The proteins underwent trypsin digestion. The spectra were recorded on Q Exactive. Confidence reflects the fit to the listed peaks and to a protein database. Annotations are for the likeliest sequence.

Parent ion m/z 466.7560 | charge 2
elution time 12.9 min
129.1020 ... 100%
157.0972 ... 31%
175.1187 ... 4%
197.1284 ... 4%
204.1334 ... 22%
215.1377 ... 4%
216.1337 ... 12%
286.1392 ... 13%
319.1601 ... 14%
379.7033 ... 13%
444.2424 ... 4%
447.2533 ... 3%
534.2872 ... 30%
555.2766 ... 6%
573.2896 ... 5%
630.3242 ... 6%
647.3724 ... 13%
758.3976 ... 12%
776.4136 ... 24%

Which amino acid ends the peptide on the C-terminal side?
K = lysine.

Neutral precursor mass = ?
931.497 Da, the result of (m/z minus 1.00728) times 2.

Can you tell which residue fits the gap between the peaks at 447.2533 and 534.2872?
Between the peaks lies a gap of 87.0339, matching serine (S), for which the residue mass is 87.0320.

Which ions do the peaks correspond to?
a2: 129.1020
b2: 157.0972
y2: 204.1334
SK internal: 216.1337
b3: 286.1392
y3: 319.1601
y7-H2O^2: 379.7033
ISKD internal: 444.2424
y4: 447.2533
y5: 534.2872
y6: 647.3724
y7-H2O: 758.3976
y7: 776.4136

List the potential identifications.
GVEISKDGK (confidence 0.99)